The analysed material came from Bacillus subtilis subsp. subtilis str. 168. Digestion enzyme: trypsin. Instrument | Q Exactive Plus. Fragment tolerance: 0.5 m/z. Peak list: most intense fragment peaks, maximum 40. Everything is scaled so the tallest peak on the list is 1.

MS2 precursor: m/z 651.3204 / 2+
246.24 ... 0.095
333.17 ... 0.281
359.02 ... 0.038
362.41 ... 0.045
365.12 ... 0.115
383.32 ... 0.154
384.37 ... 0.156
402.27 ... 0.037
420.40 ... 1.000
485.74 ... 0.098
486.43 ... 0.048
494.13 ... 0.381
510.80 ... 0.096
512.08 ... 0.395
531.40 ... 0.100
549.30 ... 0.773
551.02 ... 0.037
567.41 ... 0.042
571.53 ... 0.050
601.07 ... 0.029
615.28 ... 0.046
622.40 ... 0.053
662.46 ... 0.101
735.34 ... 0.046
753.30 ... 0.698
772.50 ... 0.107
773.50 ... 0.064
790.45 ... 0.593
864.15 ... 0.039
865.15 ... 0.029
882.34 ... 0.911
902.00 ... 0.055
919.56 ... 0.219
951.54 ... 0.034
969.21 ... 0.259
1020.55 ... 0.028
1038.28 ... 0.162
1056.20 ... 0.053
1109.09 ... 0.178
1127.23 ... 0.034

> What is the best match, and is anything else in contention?
[Gln->pyro-Glu]-QGLTEQLESSAR
Estimated confidence: secure

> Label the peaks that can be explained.
- 420.40: y(4)
- 882.34: b(8)
- 549.30: y(5)
- 753.30: b(7)
- 790.45: y(7)
- 512.08: b(5)
- 494.13: b(5)-H2O
- 333.17: y(3)
- 919.56: y(8)
- 383.32: b(4)
- 365.12: b(4)-H2O
- 772.50: y(7)-H2O
- 662.46: y(6)
- 531.40: y(5)-H2O
- 510.80: y(9)(2+)
- 246.24: y(2)
- 622.40: b(6)-H2O
- 735.34: b(7)-H2O
- 567.41: y(10)(2+)
- 402.27: y(4)-H2O
- 951.54: b(9)-H2O
- 1020.55: y(9)